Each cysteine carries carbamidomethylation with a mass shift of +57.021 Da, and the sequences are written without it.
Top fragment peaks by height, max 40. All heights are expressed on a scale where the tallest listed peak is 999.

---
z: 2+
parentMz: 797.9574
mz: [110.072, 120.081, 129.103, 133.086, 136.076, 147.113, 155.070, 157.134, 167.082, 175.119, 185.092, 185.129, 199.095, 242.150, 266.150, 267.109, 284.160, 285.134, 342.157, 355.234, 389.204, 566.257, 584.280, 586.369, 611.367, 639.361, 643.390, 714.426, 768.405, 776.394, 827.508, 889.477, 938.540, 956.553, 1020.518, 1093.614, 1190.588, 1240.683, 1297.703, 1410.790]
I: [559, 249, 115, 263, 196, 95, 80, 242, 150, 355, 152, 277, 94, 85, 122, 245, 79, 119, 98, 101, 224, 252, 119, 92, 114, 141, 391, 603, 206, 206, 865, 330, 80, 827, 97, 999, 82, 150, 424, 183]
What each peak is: 175.119 y1+ | 586.369 y6+ | 643.390 y7+ | 714.426 y8+ | 827.508 y9+ | 956.553 y10+ | 1093.614 y11+ | 1240.683 y12+ | 1297.703 y13+ | 1410.790 y14+ | 185.129 b2+ | 355.234 b4+ | 639.361 b6+ | 768.405 b7+ | 938.540 y10-H2O+ | 157.134 a2+ | 611.367 a6+ | 242.150 internal-LAG | 267.109 internal-HE | 285.134 internal-FH | 342.157 internal-GFH | 110.072 imm. H | 120.081 imm. F
Potential peptides:
#1 ALLGFHELAGGVLAAR (prob. 99%)
Modified residues: none
Molecular formula: C73H119N21O19
Theoretical neutral mass: 1593.8991 Da
Mass error: +0.7 ppm
Explained intensity: 74%
Bonds covered: 10 of 15
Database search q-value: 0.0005
Source protein: Exocyst complex component Sec8 (SFRICE_001731, A0A2H1VE64)
Residues: 780-795
Neutral mass: 1593.900 Da
Order not shown by the fragments: A1-L2, G11-A15

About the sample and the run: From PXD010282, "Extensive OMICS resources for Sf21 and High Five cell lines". Species listed for the study: Spodoptera frugiperda and Trichoplusia ni. Sample details: strain: Sf21; material: cells; extract: tryptic peptides, high pH reversed-phase prefractionated; method: MaxQuant Andromeda peak list, HCD FTMS. Proteins were subjected to digestion with trypsin. Where isotope peaks gave a fragment's charge, it was converted to its singly charged m/z.